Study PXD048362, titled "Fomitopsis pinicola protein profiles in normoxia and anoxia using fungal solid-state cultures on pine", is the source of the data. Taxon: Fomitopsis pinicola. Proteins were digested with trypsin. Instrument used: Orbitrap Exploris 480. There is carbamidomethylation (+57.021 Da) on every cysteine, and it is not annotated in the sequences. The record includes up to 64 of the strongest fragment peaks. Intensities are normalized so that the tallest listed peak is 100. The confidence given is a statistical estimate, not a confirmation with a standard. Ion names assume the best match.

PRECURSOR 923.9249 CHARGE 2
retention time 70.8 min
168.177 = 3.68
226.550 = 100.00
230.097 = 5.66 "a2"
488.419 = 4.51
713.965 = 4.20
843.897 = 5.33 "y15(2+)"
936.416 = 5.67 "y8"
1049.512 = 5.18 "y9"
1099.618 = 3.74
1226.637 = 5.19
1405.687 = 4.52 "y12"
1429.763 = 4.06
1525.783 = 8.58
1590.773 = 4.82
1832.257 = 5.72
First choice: CPPSDQLLNALM(+15.99)DNSR (fairly high, 90%)
Formula: C74H123N23O28S2
Mass error: +0.2 ppm
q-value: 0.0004